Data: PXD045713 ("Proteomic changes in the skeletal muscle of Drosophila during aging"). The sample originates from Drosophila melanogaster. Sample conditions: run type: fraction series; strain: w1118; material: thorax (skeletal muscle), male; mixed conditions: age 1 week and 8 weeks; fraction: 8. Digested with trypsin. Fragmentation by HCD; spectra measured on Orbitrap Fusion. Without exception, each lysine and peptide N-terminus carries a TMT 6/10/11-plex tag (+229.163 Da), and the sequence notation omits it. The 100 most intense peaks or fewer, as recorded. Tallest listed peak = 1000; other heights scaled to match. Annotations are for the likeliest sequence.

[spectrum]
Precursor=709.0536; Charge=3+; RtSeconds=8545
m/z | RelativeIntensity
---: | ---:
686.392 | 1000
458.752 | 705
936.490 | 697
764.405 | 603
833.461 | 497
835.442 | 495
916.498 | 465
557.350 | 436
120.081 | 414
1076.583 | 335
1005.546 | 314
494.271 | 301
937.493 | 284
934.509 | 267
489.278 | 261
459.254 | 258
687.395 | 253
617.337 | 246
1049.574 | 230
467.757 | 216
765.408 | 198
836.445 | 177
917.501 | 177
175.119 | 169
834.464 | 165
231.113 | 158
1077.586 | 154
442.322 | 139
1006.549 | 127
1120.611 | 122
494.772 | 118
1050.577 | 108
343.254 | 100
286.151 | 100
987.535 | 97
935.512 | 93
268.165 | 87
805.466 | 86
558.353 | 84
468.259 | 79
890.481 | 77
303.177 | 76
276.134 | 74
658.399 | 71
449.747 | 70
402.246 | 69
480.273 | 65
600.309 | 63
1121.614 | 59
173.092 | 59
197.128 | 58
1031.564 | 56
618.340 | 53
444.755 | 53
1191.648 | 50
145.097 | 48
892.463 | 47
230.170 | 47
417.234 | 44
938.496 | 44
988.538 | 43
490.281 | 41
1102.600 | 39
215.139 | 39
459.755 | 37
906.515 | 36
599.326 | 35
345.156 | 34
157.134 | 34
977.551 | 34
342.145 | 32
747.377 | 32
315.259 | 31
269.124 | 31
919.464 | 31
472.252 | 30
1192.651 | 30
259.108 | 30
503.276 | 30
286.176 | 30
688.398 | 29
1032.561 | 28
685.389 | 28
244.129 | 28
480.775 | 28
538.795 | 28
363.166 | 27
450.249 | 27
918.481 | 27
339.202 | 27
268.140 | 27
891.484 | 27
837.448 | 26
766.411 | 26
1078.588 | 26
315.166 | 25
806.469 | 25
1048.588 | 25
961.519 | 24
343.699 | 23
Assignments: {"120.081": "F immonium", "145.097": "internal-TA-CO", "173.092": "internal-TA", "175.119": "y1+", "197.128": "internal-LT-H2O", "215.139": "internal-LT", "230.170": "cleaved tag", "244.129": "internal-TAA", "268.165": "internal-ALT-H2O", "276.134": "internal-FQ", "286.151": "y2-NH3+", "286.176": "internal-ALT", "303.177": "y2+", "315.166": "internal-QSV", "315.259": "a1+", "343.254": "b1+", "345.156": "internal-FQS-H2O", "363.166": "internal-FQS", "402.246": "y3+", "442.322": "b2+", "472.252": "y4-NH3+", "489.278": "y4+", "490.281": "y4+ iso1", "557.350": "b3+", "558.353": "b3+ iso1", "599.326": "y5-H2O+", "600.309": "y5-NH3+", "617.337": "y5+", "618.340": "y5+ iso1", "658.399": "a4+", "686.392": "b4+", "687.395": "b4+ iso1", "688.398": "b4+ iso2", "747.377": "y6-NH3+", "764.405": "y6+", "765.408": "y6+ iso1", "766.411": "y6+ iso2", "805.466": "a5+", "806.469": "a5+ iso1", "833.461": "b5+", "834.464": "b5+ iso1", "835.442": "y7+", "836.445": "y7+ iso1", "837.448": "y7+ iso2", "906.515": "a6+", "916.498": "b6-H2O+", "917.501": "b6-H2O+ iso1", "918.481": "y8-H2O+", "919.464": "y8-NH3+", "934.509": "b6+", "935.512": "b6+ iso1", "936.490": "y8+", "937.493": "y8+ iso1", "938.496": "y8+ iso2", "977.551": "a7+", "987.535": "b7-H2O+", "988.538": "b7-H2O+ iso1", "1005.546": "b7+", "1006.549": "b7+ iso1", "1031.564": "y9-H2O+", "1032.561": "y9-H2O+ iso1", "1048.588": "a8+", "1049.574": "y9+", "1050.577": "y9+ iso1", "1076.583": "b8+", "1077.586": "b8+ iso1", "1078.588": "b8+ iso2", "1102.600": "y10-H2O+", "1120.611": "y10+", "1121.614": "y10+ iso1", "1191.648": "y11+", "1192.651": "y11+ iso1"}
Best hit: LVDEFTAALTAFQSVQR [99%]
Precursor mass error: -1.3 ppm
Bond coverage: 16 of 16
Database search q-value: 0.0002
From protein: LD23667p (Syx7, Q7K0X9)
Position in protein: 100-116
Precursor neutral mass: 2124.139 Da
Stretches of unproven order: none